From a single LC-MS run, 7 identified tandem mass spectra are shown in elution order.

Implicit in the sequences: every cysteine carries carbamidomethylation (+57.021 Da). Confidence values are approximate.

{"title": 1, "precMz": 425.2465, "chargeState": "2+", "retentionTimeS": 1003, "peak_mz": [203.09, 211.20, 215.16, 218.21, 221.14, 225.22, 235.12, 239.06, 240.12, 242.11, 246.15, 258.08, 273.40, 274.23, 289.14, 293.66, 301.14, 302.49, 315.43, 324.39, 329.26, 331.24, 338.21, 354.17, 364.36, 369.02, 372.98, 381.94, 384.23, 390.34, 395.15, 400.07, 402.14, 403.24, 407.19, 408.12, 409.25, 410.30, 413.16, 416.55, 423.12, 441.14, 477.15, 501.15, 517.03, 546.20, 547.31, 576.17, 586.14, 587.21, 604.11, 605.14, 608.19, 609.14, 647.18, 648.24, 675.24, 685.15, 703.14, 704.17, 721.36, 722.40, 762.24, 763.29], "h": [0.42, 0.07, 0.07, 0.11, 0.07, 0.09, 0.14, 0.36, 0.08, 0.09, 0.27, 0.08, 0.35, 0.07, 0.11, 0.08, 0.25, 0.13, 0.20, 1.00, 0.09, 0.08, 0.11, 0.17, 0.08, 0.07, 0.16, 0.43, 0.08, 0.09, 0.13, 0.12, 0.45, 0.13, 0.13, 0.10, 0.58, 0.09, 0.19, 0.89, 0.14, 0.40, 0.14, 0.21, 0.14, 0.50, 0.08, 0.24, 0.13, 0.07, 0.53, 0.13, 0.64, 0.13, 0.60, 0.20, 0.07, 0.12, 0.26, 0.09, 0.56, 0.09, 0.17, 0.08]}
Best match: KIMSTAAK - 0.99
Mods: none
Elemental formula: C36H68N10O11S
From protein: Putative aldehyde dehydrogenase DhaS (dhaS, O34660)
Position in protein: 251-258
Protein's organism: Bacillus subtilis
Peak annotations: 218.21 (y2 +AK); 289.14 (y3 +A); 477.15 (y5 +ST); 239.06 (y5^2+); 608.19 (y6 +M); 721.36 (y7 +I); 242.11 (b2 +KI); 703.14 (b7); 685.15 (b7-H2O); 675.24 (a7); 372.98 (b3 or y4-NH3); 609.14 (y6 M+1); 704.17 (b7 M+1); 722.40 (y7 M+1)

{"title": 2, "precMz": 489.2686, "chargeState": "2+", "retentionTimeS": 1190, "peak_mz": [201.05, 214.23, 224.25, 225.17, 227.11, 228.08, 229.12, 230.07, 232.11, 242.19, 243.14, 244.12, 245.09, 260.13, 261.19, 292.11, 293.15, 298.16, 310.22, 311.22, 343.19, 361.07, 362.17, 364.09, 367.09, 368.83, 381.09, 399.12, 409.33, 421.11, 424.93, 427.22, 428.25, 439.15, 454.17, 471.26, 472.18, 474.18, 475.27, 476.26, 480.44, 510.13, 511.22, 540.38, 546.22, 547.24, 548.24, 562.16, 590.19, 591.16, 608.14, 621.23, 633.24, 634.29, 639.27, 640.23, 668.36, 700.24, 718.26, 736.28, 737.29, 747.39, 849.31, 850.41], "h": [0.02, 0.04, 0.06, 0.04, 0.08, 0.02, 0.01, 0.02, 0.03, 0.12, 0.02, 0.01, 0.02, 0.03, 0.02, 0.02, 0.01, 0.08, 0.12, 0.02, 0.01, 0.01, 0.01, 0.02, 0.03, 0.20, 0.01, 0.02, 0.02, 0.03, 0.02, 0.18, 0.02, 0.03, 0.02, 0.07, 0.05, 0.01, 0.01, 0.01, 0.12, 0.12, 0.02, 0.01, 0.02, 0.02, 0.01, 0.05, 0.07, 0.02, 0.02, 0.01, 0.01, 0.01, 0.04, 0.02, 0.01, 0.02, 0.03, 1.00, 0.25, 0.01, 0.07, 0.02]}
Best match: KIPEAEYK - 0.99
Mods: none
Elemental formula: C45H72N10O14
From protein: Carboxypeptidase 1 (ypwA, P50848)
Position in protein: 97-104
Protein's organism: Bacillus subtilis
Peak annotations: 310.22 (y2 +YK); 439.15 (y3 +E); 510.13 (y4 +A); 639.27 (y5 +E); 736.28 (y6 +P); 368.83 (y6^2+); 849.31 (y7 +I); 242.19 (b2 +KI); 421.11 (y3-H2O); 718.26 (y6-H2O); 224.25 (b2-H2O); 214.23 (a2); 480.44 (parent-H2O^2+); 511.22 (y4 M+1); 640.23 (y5 M+1); 737.29 (y6 M+1); 850.41 (y7 M+1)

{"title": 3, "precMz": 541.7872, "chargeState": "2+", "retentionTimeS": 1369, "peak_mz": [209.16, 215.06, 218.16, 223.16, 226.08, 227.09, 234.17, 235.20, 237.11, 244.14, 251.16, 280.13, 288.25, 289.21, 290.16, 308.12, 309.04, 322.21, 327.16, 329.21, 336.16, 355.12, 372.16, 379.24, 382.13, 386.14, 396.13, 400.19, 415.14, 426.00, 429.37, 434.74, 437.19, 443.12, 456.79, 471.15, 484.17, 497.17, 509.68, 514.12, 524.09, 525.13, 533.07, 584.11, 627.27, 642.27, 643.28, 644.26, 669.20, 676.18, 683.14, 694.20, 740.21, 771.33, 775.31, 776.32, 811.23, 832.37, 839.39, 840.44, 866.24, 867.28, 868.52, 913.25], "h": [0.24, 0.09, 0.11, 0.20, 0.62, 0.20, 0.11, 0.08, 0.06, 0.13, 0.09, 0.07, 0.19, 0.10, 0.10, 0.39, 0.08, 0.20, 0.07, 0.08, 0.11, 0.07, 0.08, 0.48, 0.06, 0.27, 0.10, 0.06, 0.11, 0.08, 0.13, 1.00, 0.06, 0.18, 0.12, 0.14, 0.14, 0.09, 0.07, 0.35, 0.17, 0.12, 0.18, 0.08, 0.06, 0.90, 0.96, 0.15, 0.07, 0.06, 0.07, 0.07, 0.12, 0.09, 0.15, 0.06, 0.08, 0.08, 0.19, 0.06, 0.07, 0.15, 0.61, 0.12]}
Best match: GLHEM(+15.99)VGVKP - 0.99
Mods: oxidation on M5
Elemental formula: C47H79N13O14S
From protein: Acetolactate synthase large subunit (ilvB, P37251)
Position in protein: 565-574
Protein's organism: Bacillus subtilis
Peak annotations: 244.14 (y2 +KP); 400.19 (y4 +GV); 775.31 (y7 +EM(+15.99)V); 456.79 (y8^2+ +H); 308.12 (b3 +GLH); 437.19 (b4 +E); 584.11 (b5 +M(+15.99)); 683.14 (b6 +V); 740.21 (b7 +G); 839.39 (b8 +V); 226.08 (y2-H2O); 382.13 (y4-H2O); 280.13 (a3); 533.07 (parent-H2O^2+); 776.32 (y7 M+1); 840.44 (b8 M+1)

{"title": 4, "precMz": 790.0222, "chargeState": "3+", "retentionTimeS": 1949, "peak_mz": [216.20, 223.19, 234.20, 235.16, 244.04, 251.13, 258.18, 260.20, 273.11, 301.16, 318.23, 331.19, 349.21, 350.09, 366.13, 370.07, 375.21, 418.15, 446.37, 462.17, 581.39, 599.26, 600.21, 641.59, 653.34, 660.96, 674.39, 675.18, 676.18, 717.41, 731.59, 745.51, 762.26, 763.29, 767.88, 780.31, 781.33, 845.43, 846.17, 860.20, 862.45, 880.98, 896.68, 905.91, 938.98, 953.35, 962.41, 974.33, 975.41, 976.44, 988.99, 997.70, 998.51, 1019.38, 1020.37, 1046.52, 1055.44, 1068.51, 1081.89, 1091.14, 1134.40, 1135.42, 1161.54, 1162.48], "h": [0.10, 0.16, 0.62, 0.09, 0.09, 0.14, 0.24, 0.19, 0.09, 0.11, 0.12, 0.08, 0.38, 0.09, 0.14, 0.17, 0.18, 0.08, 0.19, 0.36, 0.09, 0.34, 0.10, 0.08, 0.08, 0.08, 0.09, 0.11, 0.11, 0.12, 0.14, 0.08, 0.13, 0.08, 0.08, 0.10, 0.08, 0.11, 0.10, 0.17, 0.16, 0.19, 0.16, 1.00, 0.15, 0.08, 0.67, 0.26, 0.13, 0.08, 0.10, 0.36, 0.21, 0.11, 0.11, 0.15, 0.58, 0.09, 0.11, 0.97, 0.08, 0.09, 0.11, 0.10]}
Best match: GMADAISYRGPDDEQYHIDSK - 0.99
Mods: none
Elemental formula: C100H150N28O37S
From protein: Asparagine synthetase [glutamine-hydrolyzing] 2 (asnH, P42113)
Position in protein: 25-45
Protein's organism: Bacillus subtilis
Peak annotations: 234.20 (y2 +SK); 349.21 (y3 +D); 462.17 (y4 +I); 599.26 (y5 +H); 1019.38 (y8 +EQY); 780.31 (y13^2+); 962.41 (y16^2+ +ISY); 641.59 (y16^3+); 997.70 (y17^2+ +A); 1055.44 (y18^2+ +D); 260.20 (b3 +GMA); 375.21 (b4 +D); 216.20 (y2-H2O); 331.19 (y3-H2O); 581.39 (y5-H2O); 745.51 (y6-NH3); 350.09 (y3 M+1); 600.21 (y5 M+1)

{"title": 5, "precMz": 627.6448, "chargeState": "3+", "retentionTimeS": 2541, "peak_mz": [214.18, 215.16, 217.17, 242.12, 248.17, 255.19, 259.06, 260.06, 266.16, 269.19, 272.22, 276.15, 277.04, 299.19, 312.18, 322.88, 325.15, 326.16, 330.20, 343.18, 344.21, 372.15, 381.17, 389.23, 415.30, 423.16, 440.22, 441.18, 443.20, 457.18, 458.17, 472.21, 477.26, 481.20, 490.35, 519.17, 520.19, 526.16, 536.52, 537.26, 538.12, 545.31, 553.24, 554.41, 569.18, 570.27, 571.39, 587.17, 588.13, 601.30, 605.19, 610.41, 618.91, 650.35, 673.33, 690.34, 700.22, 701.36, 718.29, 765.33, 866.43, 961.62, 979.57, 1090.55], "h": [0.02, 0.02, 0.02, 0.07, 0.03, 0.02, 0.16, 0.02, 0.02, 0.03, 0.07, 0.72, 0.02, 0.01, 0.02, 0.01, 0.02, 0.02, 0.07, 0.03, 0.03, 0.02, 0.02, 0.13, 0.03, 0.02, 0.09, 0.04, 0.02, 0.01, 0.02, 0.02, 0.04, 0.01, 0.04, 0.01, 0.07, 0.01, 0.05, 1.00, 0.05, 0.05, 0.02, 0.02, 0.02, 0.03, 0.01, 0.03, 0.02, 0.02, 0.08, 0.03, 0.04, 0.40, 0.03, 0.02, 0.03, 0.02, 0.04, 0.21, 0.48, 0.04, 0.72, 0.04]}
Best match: SGPFFHDVSQENLYLK - 0.90
Mods: none
Elemental formula: C87H125N21O26
From protein: Sporulation protein cse15 (cse15, O31700)
Position in protein: 4-19
Protein's organism: Bacillus subtilis
Peak annotations: 423.16 (y3 +YLK); 650.35 (y5 +NL); 242.12 (b3 +SGP); 389.23 (b4 +F)

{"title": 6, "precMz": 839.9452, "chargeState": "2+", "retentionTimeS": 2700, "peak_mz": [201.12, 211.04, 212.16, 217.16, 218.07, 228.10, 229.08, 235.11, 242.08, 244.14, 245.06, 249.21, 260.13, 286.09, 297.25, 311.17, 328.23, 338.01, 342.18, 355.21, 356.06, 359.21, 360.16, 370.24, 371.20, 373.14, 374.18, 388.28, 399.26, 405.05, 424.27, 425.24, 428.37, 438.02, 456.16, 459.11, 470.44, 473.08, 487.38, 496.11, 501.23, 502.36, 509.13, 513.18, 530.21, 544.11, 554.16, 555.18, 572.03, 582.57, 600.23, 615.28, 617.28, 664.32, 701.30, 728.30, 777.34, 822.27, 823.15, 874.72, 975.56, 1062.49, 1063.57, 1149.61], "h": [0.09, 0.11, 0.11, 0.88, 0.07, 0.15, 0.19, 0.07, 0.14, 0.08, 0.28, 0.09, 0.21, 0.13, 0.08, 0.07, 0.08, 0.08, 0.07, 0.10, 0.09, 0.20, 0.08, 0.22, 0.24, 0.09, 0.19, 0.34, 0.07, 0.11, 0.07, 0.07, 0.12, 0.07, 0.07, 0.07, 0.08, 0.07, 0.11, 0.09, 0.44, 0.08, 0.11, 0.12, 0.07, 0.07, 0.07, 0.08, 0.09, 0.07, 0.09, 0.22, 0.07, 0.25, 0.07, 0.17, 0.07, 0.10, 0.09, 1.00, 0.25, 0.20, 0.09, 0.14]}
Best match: MLNNGSSTPLYIQLK - 0.99
Mods: none
Elemental formula: C74H123N19O23S
From protein: Uncharacterized HTH-type transcriptional regulator YurK (yurK, O32152)
Position in protein: 1-15
Protein's organism: Bacillus subtilis
Peak annotations: 260.13 (y2 +LK); 388.28 (y3 +Q); 501.23 (y4 +I); 664.32 (y5 +Y); 874.72 (y7 +PL); 975.56 (y8 +T); 1062.49 (y9 +S); 1149.61 (y10 +S); 245.06 (b2 +ML); 359.21 (b3 +N); 473.08 (b4 +N); 530.21 (b5 +G); 617.28 (b6 +S); 370.24 (y3-H2O); 371.20 (y3-NH3); 342.18 (b3-NH3); 456.16 (b4-NH3); 513.18 (b5-NH3); 600.23 (b6-NH3); 217.16 (a2); 502.36 (y4 M+1); 1063.57 (y9 M+1)

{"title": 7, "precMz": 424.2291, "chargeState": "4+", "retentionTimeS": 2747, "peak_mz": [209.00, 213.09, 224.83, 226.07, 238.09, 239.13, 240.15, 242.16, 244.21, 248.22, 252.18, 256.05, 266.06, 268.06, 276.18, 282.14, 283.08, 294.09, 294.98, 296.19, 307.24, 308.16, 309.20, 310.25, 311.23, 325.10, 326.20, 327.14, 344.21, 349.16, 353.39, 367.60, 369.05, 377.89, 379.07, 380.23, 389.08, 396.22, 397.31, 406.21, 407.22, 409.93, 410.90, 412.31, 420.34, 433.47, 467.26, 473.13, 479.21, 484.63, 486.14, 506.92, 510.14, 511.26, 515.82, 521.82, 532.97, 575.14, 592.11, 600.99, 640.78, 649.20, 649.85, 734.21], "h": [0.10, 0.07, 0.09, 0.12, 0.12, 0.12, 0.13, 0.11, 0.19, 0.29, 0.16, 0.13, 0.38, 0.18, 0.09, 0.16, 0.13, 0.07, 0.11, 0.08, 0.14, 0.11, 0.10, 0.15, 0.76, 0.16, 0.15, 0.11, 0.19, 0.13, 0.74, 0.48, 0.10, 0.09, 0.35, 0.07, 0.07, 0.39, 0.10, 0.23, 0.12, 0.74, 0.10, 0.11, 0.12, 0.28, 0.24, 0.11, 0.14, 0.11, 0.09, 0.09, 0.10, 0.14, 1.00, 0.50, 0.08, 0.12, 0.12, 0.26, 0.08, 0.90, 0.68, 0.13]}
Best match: MGAHPGLPDLLGFGRR - 0.99
Mods: none
Elemental formula: C75H120N24O19S
From protein: 5-oxoprolinase subunit A (pxpA, P42963)
Position in protein: 60-75
Protein's organism: Bacillus subtilis
Peak annotations: 353.39 (y6^2+); 409.93 (y7^2+ +L); 467.26 (y8^2+ +D); 515.82 (y9^2+ +P); 600.99 (y11^2+ +GL); 649.20 (y12^2+ +P); 521.82 (y15^3+ +GAH); 276.18 (b6^2+); 379.07 (b4-H2O); 380.23 (b4-H2O M+1)

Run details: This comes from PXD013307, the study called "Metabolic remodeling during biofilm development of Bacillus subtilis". The origin of the sample is Bacillus subtilis subsp. subtilis NCIB 3610 = ATCC 6051 = DSM 10. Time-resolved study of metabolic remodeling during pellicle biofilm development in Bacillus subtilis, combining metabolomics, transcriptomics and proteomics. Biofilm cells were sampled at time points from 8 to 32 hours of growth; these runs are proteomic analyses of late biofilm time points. Sample conditions: strain: NCIB 3610; material: pellicle biofilm cells; time: 28 h. Proteins were subjected to digestion with trypsin. The peptide ions were fragmented by HCD. The fragment scans are low resolution (about ±0.5 m/z).